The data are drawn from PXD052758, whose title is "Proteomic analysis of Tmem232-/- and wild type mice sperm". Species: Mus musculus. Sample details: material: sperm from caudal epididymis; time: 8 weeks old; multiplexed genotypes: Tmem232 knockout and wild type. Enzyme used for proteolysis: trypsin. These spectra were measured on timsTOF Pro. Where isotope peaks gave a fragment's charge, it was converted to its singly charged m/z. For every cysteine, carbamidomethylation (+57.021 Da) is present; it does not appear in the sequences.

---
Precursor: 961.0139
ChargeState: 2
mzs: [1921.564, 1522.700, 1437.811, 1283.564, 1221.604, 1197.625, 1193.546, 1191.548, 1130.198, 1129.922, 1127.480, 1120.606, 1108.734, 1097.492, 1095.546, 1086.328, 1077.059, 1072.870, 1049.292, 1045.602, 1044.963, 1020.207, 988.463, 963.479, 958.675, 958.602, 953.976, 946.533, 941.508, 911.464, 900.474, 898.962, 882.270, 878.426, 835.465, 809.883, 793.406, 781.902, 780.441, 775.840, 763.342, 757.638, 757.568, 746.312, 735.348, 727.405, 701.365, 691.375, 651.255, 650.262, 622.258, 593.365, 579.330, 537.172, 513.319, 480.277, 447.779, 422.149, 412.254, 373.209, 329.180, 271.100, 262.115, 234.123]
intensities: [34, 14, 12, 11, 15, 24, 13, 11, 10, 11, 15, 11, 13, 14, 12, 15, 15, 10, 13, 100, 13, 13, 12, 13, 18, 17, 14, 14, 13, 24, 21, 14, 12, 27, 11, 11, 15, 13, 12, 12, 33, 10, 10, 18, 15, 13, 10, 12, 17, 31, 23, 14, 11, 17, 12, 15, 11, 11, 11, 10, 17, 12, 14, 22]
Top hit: NFCDILIPLNQLGIYK [99%]
Modifications: only the fixed ones
Formula: C89H141N21O24S
Calculated mass: 1920.0179 Da
Precursor error: -2.4 ppm
Share of listed intensity explained: 30%
Bonds covered: 9 of 15
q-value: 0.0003
From protein: Peroxisomal membrane protein 11A (Pex11a, Q9Z211)
Protein positions: 200-215
Precursor neutral mass: 1920.013 Da
Peak assignments:
480.277 → y4
593.365 → y5
835.465 → y7
1045.602 → y9
262.115 → b2
422.149 → b3
537.172 → b4
650.262 → b5
763.342 → b6
746.312 → b6-NH3
234.123 → a2
735.348 → a6
412.254 → int(QLGI)